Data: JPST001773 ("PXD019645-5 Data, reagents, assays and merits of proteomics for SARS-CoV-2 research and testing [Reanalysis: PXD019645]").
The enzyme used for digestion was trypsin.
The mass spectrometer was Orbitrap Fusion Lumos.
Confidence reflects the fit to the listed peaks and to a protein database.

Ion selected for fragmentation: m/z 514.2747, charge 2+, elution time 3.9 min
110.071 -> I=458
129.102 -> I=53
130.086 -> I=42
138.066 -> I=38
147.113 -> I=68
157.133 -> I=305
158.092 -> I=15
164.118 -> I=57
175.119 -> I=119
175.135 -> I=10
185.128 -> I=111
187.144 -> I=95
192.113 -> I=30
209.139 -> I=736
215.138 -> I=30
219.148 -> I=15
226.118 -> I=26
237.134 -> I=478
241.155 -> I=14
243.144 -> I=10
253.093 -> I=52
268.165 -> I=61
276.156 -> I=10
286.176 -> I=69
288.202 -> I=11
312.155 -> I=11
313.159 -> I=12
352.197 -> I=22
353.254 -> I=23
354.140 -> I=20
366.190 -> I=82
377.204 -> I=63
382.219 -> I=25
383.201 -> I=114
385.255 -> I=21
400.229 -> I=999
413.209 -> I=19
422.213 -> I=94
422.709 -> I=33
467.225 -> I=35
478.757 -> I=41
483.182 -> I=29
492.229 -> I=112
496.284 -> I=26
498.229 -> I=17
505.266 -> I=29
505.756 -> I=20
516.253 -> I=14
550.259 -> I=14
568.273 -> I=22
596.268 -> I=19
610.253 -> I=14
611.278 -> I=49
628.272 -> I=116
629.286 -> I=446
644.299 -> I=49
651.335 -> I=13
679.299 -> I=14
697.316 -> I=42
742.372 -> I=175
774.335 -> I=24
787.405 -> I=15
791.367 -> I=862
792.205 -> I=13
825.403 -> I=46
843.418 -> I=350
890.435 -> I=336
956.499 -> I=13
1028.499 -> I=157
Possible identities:
  ALTIHDTEK (99%)
Modifications: none | Molecular formula: C44H74N12O16 | Monoisotopic mass: 1026.5346 Da | Precursor error: +0.3 ppm | Explained intensity: 36% | Cleavages seen: 8 of 8 | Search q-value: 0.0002 | Observed mass: 1026.535 Da | Stretches of unproven order: none
Labelled peaks: 147.11 (y1); 276.16 (y2); 377.20 (y3); 492.23 (y4); 629.29 (y5); 742.37 (y6); 843.42 (y7); 422.21 (y7^2); 956.50 (y8); 478.76 (y8^2); 185.13 (b2); 286.18 (b3); 129.10 (y1-H2O); 130.09 (y1-NH3); 611.28 (y5-H2O); 825.40 (y7-H2O); 413.21 (y7-H2O^2); 268.17 (b3-H2O); 157.13 (a2); 505.27 (p-H2O^2); 505.76 (p-NH3^2); 352.20 (int(TIH)); 354.14 (int(HDT)); 467.23 (int(TIHD)); 483.18 (int(HDTE)); 110.07 (imm. H)